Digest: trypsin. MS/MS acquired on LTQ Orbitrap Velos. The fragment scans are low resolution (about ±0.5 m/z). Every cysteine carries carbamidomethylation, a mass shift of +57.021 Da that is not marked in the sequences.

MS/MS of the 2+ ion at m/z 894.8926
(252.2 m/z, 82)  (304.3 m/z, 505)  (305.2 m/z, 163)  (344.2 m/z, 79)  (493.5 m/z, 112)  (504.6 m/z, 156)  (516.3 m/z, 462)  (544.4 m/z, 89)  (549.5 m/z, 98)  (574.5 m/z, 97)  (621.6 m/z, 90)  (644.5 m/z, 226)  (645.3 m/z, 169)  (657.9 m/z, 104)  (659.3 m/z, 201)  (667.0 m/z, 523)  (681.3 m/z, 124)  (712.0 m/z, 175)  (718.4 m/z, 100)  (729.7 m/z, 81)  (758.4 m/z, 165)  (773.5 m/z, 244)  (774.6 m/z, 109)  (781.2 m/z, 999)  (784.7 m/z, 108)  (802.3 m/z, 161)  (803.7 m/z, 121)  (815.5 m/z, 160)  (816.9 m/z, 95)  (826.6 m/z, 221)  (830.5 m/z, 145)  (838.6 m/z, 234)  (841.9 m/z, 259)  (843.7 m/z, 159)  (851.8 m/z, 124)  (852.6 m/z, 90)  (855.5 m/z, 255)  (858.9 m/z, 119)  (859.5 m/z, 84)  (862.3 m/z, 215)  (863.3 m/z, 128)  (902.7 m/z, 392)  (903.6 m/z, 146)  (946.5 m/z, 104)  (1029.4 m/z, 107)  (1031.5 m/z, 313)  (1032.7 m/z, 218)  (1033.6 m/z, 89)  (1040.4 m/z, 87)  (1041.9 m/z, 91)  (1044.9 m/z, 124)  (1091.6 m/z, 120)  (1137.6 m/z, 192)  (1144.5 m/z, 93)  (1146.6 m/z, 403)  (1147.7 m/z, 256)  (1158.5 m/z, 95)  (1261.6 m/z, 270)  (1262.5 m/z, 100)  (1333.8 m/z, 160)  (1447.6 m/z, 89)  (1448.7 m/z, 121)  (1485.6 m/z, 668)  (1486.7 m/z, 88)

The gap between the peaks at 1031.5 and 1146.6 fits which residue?
The two peaks differ by 115.1; this matches aspartate (D), residue mass 115.0.

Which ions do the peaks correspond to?
y2 = 304.3; y4 = 516.3; y5 = 644.5; y11 2+ = 667.0; b7 = 758.4; y6 = 773.5; y6 iso1 = 774.6; y13 2+ = 781.2; y14 2+ = 838.6; y7 = 902.7; y7 iso1 = 903.6; y8 = 1031.5; y8 iso1 = 1032.7; y9 = 1146.6; y9 iso1 = 1147.7; y10 = 1261.6; y10 iso1 = 1262.5; y12 = 1447.6; b13 = 1485.6; b13 iso1 = 1486.7

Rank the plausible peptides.
IDLDADDEEEKPDER 99%

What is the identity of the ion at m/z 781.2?
mz=781.2; ion=y13 2+; description=the last 13 residues (LDADDEEEKPDER), charge 2+

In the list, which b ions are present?
b7 and b13.

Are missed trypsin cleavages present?
No missed sites.

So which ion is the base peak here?
m/z 781.2 corresponds to y13 2+, i.e. the last 13 residues (LDADDEEEKPDER), charge 2+.